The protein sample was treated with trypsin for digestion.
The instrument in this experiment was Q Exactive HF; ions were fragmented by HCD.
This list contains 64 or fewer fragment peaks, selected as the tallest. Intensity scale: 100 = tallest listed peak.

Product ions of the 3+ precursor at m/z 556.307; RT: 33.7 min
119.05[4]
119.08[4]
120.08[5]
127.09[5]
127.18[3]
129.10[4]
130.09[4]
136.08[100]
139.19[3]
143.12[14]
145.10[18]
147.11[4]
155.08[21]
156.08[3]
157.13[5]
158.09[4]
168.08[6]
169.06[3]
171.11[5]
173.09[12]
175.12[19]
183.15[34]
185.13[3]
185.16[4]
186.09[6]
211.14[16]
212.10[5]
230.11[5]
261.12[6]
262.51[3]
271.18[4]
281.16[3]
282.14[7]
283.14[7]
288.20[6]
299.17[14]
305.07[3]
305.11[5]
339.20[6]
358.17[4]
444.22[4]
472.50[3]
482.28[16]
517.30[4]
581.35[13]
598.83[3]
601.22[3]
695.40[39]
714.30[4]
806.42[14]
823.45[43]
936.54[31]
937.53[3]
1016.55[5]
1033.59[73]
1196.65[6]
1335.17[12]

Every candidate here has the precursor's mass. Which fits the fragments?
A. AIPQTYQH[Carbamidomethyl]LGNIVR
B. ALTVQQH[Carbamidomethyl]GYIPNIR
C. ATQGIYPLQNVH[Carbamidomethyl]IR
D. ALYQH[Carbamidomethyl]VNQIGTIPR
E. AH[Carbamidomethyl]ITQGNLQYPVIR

Select C (ATQGIYPLQNVH[Carbamidomethyl]IR).

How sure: 0.90
Peak assignments: 136.08 -> immonium Y; 143.12 -> int GI-CO; 145.10 -> a(2)+; 155.08 -> b(2)-H2O+; 158.09 -> y(1)-NH3+; 171.11 -> int GI; 173.09 -> b(2)+; 175.12 -> y(1)+; 183.15 -> int PL-CO; 186.09 -> int QG; 211.14 -> int PL; 212.10 -> int TQ-H2O; 230.11 -> int TQ; 261.12 -> int YP; 271.18 -> y(2)-NH3+; 283.14 -> b(3)-H2O+; 288.20 -> y(2)+; 299.17 -> int QGI; 339.20 -> int PLQ; 358.17 -> b(4)+; 482.28 -> y(3)+; 517.30 -> y(8)++; 581.35 -> y(4)+; 598.83 -> y(9)++; 695.40 -> y(5)+; 806.42 -> y(6)-NH3+; 823.45 -> y(6)+; 936.54 -> y(7)+; 1016.55 -> y(8)-NH3+; 1033.59 -> y(8)+; 1196.65 -> y(9)+